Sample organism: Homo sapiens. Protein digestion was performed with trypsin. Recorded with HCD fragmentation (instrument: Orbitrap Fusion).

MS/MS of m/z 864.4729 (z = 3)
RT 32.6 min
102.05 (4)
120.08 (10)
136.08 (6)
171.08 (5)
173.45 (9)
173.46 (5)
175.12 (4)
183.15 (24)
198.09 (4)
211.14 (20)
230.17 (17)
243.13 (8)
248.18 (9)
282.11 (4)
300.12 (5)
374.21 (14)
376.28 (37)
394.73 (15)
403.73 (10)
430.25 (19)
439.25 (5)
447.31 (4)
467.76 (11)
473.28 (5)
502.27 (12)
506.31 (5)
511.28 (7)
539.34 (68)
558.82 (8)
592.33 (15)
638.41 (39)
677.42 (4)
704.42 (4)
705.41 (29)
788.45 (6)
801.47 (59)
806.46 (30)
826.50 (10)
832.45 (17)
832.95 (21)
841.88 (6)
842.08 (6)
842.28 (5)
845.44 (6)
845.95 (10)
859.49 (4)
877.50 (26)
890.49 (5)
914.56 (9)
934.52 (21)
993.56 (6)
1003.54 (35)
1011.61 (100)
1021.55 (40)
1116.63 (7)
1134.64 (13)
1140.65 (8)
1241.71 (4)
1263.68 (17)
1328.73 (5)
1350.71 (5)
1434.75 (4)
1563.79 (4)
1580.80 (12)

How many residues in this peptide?
A total of 19 residues.

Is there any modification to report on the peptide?
Yes, it bears a TMT 6/10/11-plex tag on the N-terminus and a TMT 6/10/11-plex tag on K19.

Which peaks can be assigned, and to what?
  102.05 imm E
  120.08 imm F
  136.08 imm Y
  183.15 internal PI-28
  211.14 internal PI
  230.17 whole tag
  243.13 internal LE
  374.21 internal PIY
  376.28 y1
  473.28 internal PIYV
  506.31 y6(2+)
  539.34 y2
  592.33 b3
  638.41 y3
  677.42 a4
  705.41 b4
  788.45 b5-18
  801.47 y4
  806.46 b5
  859.49 b6-18
  877.50 b6
  914.56 y5
  934.52 b7
  993.56 a8
  1003.54 b8-18
  1011.61 y6
  1021.55 b8
  1116.63 b9-18
  1134.64 b9
  1140.65 y7
  1241.71 y8
  1263.68 b10
  1328.73 y9
  1350.71 b11
  1563.79 b13-17
  1580.80 b13

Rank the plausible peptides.
(tmt)-TFNLTAGSLESTEPIYVYK(tmt)
ID confidence: 0.99

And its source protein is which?
Pyridoxal-dependent decarboxylase domain-containing protein 1 (PDXDC1, Q6P996), residues 662 to 680.

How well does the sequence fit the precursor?
With a calculated m/z of 864.4718, the error comes to +1.3 ppm.

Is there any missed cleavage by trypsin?
Missed sites: 0.